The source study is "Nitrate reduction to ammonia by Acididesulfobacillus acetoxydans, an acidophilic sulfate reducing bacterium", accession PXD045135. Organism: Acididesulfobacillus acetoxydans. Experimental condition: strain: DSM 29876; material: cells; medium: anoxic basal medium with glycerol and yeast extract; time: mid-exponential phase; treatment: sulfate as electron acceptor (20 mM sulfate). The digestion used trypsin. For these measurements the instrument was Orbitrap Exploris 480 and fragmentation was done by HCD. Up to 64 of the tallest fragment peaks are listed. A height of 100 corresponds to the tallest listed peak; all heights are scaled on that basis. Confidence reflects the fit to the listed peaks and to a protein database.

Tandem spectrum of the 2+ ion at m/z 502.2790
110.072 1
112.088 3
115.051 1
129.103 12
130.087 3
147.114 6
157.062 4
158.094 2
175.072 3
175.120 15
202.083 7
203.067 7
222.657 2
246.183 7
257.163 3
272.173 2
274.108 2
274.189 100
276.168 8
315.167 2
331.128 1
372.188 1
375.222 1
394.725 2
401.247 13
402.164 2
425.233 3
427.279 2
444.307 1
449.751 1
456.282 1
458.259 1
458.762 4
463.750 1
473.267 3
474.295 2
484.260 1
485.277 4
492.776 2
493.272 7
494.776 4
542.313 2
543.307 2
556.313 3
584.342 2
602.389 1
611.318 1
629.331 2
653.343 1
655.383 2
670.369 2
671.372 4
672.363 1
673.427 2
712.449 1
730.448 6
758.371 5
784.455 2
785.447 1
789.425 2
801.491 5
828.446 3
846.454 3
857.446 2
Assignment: SDAGAKVEVK
Match confidence: 0.99
Competing matches: none found
Chemical formula: C42H74N12O16 | Theoretical neutral mass: 1002.5346 Da | Precursor mass error: +8.8 ppm | Share of listed intensity explained: 35% | Protein: Large ribosomal subunit protein bL12 (rplL, A0A8S0WEH6) | Residues whose order the peaks leave open: none
Fragment ions:
129.10,y1-H2O
130.09,y1-NH3
147.11,y1
175.07,a2
203.07,b2
246.18,y2
257.16,int. GAK
274.11,b3
315.17,b7^2
331.13,b4
375.22,y3
401.25,y8^2
402.16,b5
449.75,y9-H2O^2
456.28,y4-H2O
458.76,y9^2
474.30,y4
493.27,p-H2O^2
602.39,y5
611.32,b7-H2O
629.33,b7
673.43,y6
712.45,y7-H2O
730.45,y7
758.37,b8
784.46,y8-NH3
801.49,y8
857.45,b9